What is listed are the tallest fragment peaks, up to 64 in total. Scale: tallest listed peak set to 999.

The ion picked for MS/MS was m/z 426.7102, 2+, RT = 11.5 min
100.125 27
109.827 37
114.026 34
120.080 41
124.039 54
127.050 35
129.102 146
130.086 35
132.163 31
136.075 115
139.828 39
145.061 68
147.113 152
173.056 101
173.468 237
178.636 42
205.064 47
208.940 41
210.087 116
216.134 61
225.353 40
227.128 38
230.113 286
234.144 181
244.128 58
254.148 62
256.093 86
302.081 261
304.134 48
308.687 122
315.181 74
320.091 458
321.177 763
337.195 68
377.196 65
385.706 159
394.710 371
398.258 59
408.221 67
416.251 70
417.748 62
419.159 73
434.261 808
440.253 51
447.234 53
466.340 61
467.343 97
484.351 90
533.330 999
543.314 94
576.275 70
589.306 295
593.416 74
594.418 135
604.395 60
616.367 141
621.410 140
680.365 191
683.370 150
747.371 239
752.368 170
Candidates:
* DGM(ox)VLSSK 0.99
Monoisotopic mass: 851.4059 Da | Error: -0.0 ppm | Explained intensity: 57% | Bond coverage: 6 of 7 | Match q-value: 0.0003 | Source protein: Poly(A) binding protein Nab2 (nab2, B6K495) | Location: 196-203 | Organism: Schizosaccharomyces japonicus | Neutral mass: 851.406 Da | Residues the ladder does not order: D1-G2
Fragment annotation:
- 129.102: y1-18
- 130.086: y1-17
- 145.061: a2
- 147.113: y1
- 173.056: b2
- 205.064: internal-GM(ox)
- 216.134: y2-18
- 234.144: y2
- 256.093: b3-64
- 302.081: b3-18
- 304.134: internal-GM(ox)V
- 320.091: b3
- 321.177: y3
- 394.710: parent-64(2+)
- 416.251: y4-18
- 419.159: b4
- 434.261: y4
- 533.330: y5
- 616.367: y6-64
- 680.365: y6

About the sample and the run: The sample was prepared from Schizosaccharomyces japonicus. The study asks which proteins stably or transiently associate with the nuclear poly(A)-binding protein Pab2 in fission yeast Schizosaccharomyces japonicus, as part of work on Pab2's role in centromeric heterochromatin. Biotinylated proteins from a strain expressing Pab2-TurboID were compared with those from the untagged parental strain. Recorded for this sample: material: vegetative cells; genotype: Pab2-TurboID fusion; treatment: bait: Pab2-TurboID proximity labeling; extract: streptavidin enrichment of biotinylated proteins. Digested with trypsin. Spectra were recorded on Orbitrap Fusion using HCD fragmentation.